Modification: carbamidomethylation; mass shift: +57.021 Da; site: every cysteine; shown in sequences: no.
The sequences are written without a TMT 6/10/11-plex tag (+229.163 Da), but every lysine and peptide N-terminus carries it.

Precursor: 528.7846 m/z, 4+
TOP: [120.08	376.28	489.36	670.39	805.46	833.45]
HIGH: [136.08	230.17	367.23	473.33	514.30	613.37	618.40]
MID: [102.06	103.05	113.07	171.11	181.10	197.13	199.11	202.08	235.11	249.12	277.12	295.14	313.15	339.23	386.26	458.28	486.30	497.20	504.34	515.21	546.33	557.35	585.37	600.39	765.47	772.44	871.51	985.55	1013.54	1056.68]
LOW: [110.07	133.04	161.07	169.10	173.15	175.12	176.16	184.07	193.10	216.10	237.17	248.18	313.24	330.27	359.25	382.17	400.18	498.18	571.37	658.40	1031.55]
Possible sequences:
- HFVGYPTNSDFELK (confident, 99%)
Mods: only the fixed ones | Precursor mass error: -0.0 ppm | Matched intensity: 83% | Backbone bonds with an ion: 10 of 13 | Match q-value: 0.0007 | Source protein: Prostaglandin reductase 1 (PTGR1, Q14914) | Taxon: Homo sapiens
Ions assigned:
mz,ion
376.28,y1
489.36,y2
618.40,y3
765.47,y4
367.23,b1
514.30,b2
613.37,b3
670.39,b4
833.45,b5
1031.55,b7
359.25,y1-NH3
600.39,y3-H2O
1013.54,b7-H2O
339.23,a1
486.30,a2
585.37,a3
805.46,a5
171.11,int. PT-CO
181.10,int. PT-H2O
184.07,int. NS-H2O
199.11,int. PT
202.08,int. NS
216.10,int. TN
249.12,int. FE-CO
277.12,int. FE
295.14,int. PTN-H2O
313.15,int. PTN
400.18,int. PTNS
515.21,int. PTNSD
102.06,Imm-E
110.07,Imm-H
120.08,Imm-F
136.08,Imm-Y
230.17,intact tag

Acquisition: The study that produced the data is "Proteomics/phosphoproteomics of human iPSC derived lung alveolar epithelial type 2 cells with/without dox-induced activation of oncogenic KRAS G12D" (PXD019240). Sample from Homo sapiens. Conditions of this sample: strain: iPSC line with NKX2-1 GFP and SFTPC tdTomato reporters; material: iPSC-derived alveolar epithelial type 2 cells; genotype: doxycycline-inducible KRAS G12D in AAVS1; extract: whole proteome; tmt mix: doxycycline vs vehicle. Cleavage enzyme: trypsin. The measurements were made on Q Exactive HF-X. Fragments with a clear isotope pattern were recalculated as singly charged ions.